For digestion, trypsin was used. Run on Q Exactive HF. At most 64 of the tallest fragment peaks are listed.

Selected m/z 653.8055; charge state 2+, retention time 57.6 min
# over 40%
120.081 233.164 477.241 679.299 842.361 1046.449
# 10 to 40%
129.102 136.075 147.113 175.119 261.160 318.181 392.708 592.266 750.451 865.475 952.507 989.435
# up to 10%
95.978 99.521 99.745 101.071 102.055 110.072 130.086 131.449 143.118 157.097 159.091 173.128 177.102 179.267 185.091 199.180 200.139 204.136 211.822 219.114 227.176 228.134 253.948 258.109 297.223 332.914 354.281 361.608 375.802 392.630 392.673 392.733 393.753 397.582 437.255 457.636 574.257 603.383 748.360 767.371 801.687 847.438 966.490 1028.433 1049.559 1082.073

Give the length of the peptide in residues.
It contains 12 residues.

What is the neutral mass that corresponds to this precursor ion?
Mass (neutral) 1305.596 Da, computed as (m/z − 1.00728) × 2.

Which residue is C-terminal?
Arginine (R).

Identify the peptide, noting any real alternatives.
{"FLGFYSN[Deamidated]GSASR": "very high, 99%"}

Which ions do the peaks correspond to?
[(120.081, "imm F"), (477.241, "y5"), (1046.449, "y10"), (842.361, "y8"), (679.299, "y7"), (233.164, "a2"), (592.266, "y6"), (136.075, "imm Y"), (318.181, "b3"), (175.119, "y1"), (261.160, "b2"), (989.435, "y9"), (1028.433, "b10-NH3"), (574.257, "y6-H2O")]

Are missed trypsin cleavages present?
None were missed.

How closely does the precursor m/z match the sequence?
The calculated value is m/z 653.8068, and the resulting error is -1.9 ppm.